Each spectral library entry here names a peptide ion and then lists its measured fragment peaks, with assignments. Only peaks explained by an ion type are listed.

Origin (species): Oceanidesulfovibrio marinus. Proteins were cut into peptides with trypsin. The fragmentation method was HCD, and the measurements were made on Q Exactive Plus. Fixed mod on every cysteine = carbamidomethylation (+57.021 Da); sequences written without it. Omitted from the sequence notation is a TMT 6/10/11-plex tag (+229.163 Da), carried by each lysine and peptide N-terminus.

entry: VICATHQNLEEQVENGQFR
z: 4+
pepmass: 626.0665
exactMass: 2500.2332
mass_to_charge: [101.07,102.06,110.07,120.08,175.12,230.17,329.24,456.25,507.27,520.28,577.30,621.31,633.84,698.37,732.34,733.33,750.35,762.89,774.44,818.41,826.92,849.42,911.50]
int: [24,44,14,10,38,21,10,8,29,31,100,65,70,83,13,15,83,56,11,11,44,30,9]
label: ["immonium Q","immonium E","immonium H","immonium F","y1","tag ion","b1","b6++","y4","b7++","b8++","y5","b9++","b10++","y6-H2O","y6-NH3","y6","b11++","b5","b12-NH3++","b12++","y7","b6"]
Est. probability: 0.99